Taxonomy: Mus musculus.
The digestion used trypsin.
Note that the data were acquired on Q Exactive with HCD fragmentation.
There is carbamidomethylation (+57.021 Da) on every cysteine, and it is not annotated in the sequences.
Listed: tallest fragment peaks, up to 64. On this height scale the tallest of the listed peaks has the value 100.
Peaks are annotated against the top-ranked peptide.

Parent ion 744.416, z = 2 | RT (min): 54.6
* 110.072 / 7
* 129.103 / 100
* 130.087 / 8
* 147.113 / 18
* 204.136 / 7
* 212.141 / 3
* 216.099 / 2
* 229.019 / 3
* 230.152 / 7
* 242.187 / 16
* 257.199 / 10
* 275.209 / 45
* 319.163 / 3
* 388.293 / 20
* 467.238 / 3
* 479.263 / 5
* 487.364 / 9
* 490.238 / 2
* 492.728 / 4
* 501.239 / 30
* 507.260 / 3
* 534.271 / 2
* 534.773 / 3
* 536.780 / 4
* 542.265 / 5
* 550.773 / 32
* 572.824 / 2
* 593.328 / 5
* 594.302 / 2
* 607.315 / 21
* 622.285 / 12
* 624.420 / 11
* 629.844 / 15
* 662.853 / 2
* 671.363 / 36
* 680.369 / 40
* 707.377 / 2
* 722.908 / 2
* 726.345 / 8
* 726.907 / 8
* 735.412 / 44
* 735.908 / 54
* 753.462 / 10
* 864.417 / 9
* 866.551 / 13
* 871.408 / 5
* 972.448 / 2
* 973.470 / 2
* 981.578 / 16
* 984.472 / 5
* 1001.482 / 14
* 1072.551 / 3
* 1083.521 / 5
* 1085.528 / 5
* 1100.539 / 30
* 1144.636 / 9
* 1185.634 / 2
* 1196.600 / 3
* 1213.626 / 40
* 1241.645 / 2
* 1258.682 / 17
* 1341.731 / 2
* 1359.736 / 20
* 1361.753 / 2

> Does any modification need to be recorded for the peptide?
No reportable modification.

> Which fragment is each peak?
y1 +K (147.11), y2 +K (275.21), y3 +I (388.29), y4 +V (487.36), y5 +H (624.42), y6 +E (753.46), y7 +I (866.55), y8 +D (981.58), y9 +Y (1144.64), y9 2+ (572.82), y10 +N (1258.68), y10 2+ (629.84), y11 +T (1359.74), y11 2+ (680.37), b2 +KT (230.15), b4 +NY (507.26), b5 +D (622.29), b7 +IE (864.42), b8 +H (1001.48), b8 2+ (501.24), b9 +V (1100.54), b9 2+ (550.77), b10 +I (1213.63), b10 2+ (607.32), b11 +K (1341.73), b11 2+ (671.36), y1-H2O (129.10), y1-NH3 (130.09), y2-H2O (257.20), y10-NH3 (1241.65), b2-H2O (212.14), b4-NH3 (490.24), b8-NH3 2+ (492.73), b9-NH3 (1083.52), b9-NH3 2+ (542.27), b10-NH3 (1196.60), b11-NH3 2+ (662.85), a4 (479.26), a8 (973.47), a9 (1072.55), a10 (1185.63), precursor-H2O 2+ (735.41), precursor-NH3 2+ (735.91), internal TN (216.10), internal IK (242.19), Imm-H (110.07)

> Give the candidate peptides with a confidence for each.
KTNYDIEHVIKK [high, 99%]

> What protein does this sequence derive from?
Annexin A6 (Anxa6, P14824), residues 569 to 580.

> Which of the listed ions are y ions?
y1, y2, y3, y4, y5, y6, y7, y8, y9, y10 and y11.

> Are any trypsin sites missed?
It contains 2, located after K1 and K11.